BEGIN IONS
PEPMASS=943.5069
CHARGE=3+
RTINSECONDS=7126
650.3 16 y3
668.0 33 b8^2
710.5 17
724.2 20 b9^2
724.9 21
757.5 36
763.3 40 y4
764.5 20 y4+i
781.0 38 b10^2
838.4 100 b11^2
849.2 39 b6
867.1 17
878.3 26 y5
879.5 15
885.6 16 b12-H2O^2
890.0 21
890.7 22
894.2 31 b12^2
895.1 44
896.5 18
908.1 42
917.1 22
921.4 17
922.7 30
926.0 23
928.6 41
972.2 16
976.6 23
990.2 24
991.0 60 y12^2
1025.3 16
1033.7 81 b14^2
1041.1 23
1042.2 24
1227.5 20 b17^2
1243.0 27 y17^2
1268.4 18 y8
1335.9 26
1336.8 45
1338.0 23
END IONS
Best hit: (+229.16)-DSQSSDK(+229.16)QILNIYDLC(+57.02)NK(+229.16)
Estimated confidence: 0.99
Molecular formula: C113[13C]12H205N28[15N]3O40S; Cleavages seen: 11 of 17; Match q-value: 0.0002; Organism: Homo sapiens; Observed mass: 2827.499 Da

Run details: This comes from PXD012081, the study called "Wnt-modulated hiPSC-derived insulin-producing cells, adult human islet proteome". Derived from Homo sapiens. Recorded for this sample: run type: fraction series; material: hiPSC-derived pancreatic endocrine cells and adult pancreatic islets (mixed in TMT pool); extract: basic pH reversed-phase peptide fraction. The digestion used trypsin. Mass spectrometer: Orbitrap Fusion. Fragmentation method: CID. Fragments were measured at unit resolution, so match them within 0.5 m/z.